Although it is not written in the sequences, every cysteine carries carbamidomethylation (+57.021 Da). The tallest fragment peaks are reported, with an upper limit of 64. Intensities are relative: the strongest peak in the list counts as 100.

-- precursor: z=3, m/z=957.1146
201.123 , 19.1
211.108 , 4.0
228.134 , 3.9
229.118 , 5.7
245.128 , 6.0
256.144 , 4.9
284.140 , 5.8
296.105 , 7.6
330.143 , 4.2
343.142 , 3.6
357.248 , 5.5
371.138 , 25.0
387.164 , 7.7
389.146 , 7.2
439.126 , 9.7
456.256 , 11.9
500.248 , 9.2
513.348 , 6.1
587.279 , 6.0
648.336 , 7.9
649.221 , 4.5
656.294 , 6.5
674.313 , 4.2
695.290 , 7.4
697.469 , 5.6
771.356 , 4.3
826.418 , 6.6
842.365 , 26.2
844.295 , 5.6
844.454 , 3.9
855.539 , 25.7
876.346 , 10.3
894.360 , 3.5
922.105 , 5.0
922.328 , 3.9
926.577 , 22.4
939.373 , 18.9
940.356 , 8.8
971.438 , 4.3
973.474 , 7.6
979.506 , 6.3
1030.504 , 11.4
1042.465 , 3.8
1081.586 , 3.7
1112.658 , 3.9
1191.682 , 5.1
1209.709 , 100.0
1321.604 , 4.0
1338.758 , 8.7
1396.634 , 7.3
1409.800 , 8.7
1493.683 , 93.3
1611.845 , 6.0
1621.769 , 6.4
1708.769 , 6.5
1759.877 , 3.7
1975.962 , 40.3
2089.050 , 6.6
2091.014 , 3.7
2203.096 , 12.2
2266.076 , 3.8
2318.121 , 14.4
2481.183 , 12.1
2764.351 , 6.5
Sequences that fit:
1. EVCYDNLGCFSDAEPWAGTAIRPLK	secure
Molecular formula: C126H189N33O40S2
Matched intensity: 53%
Bonds covered: 16 of 24
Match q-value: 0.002
Protein: Inactive pancreatic lipase-related protein 1 (Pnliprp1, Q5BKQ4)
Position in protein: 19-43
Observed mass: 2868.322 Da
Order taken from the database: E1-V2, G8-F10, S11-D12, G18-T19, A20-I21, P23-K25
Peak annotations: 201.123 -> a2; 211.108 -> b2-H2O; 228.134 -> int. NL; 229.118 -> b2; 256.144 -> int. PW-CO; 284.140 -> int. PW; 357.248 -> y3; 371.138 -> b3-H2O; 389.146 -> b3; 439.126 -> int. CYD; 513.348 -> y4; 649.221 -> b5-H2O; 697.469 -> y6; 855.539 -> y8; 876.346 -> b7-H2O; 894.360 -> b7; 926.577 -> y9; 1112.658 -> y10; 1209.709 -> y11; 1338.758 -> y12; 1409.800 -> y13; 1611.845 -> y15; 1975.962 -> y18; 2089.050 -> y19; 2203.096 -> y20; 2318.121 -> y21; 2481.183 -> y22

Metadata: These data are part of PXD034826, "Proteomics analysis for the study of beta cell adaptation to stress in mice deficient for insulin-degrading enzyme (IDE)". Species sampled: Mus musculus. Islets (~100 per mouse) lysed in RIPA, ethanol-precipitated, reduced/alkylated (TCEP/CAA), trypsin digested; nanoLC on 50 cm C18 column, 180 min gradient, Q Exactive Plus, top-10 data-dependent HCD, triplicate injections. Sample conditions: strain: NOD; material: pancreatic islets. enzyme=trypsin. Peaks come from MaxQuant's processed lists, in which most multiply charged fragments are given as 1+.